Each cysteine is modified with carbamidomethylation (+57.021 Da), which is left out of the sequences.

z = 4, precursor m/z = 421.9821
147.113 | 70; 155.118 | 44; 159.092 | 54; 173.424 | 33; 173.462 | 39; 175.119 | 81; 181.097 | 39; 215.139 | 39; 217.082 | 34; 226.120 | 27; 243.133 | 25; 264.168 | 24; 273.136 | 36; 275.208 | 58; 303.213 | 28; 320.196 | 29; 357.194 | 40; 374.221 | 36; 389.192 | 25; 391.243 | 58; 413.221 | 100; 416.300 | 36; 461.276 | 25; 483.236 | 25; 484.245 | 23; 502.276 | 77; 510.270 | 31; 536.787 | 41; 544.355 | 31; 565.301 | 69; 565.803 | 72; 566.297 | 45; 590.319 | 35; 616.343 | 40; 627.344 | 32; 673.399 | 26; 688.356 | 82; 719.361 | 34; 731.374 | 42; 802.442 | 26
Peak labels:
m/z 175.119: y1
m/z 303.213: y2
m/z 416.300: y3
m/z 544.355: y4
m/z 673.399: y5
m/z 802.442: y6
m/z 566.297: y9²⁺
m/z 391.243: b3
m/z 264.168: y4-NH3²⁺
m/z 374.221: b3-NH3
Suggested sequence: [Delta:H(2)C(2)]-VKHYITDEEQLKR
Match confidence: 85%
Other possibilities: -
Modified residues: an acetaldehyde adduct on the N-terminus; Matched intensity: 23%; Cleavages seen: 8 of 12; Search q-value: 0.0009; From protein: Galactokinase (galK, Q8RHD0); Protein positions: 259-271; Taxon: Fusobacterium nucleatum

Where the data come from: Sample origin: Fusobacterium nucleatum subsp. nucleatum ATCC 23726. Recorded for this sample: strain: ATCC 23726. Protease: trypsin. How were the spectra acquired? On Orbitrap Fusion, using HCD.